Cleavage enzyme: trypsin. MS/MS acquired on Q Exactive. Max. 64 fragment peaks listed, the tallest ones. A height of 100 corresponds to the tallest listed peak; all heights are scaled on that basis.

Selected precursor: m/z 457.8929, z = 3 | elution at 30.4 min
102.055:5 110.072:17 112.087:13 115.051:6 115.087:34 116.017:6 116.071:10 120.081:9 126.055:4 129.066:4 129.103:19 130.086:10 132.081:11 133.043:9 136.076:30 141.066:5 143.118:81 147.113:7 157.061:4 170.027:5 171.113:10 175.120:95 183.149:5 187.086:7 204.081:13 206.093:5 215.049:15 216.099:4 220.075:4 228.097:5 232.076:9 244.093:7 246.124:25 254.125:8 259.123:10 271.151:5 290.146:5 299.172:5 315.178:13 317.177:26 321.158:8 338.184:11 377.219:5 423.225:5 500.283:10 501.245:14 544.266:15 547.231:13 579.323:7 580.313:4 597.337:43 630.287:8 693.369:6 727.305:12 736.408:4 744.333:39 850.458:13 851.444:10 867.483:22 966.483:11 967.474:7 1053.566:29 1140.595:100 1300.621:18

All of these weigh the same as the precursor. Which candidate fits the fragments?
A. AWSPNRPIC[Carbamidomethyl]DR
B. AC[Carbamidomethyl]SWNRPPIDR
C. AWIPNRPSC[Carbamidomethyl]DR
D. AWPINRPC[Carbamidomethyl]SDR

B

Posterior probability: 0.99
Annotated peaks:
112.087  R-NH3 immonium
133.043  C(cam) immonium
175.120  y1+
204.081  a2+
232.076  b2+
290.146  y2+
299.172  y5++
377.219  y6++
423.225  internal PPID
500.283  y4+
544.266  internal SWNR
579.323  y5-H2O+
580.313  y5-NH3+
597.337  y5+
736.408  y6-NH3+
850.458  y7-NH3+
867.483  y7+
1053.566  y8+
1140.595  y9+
1300.621  y10+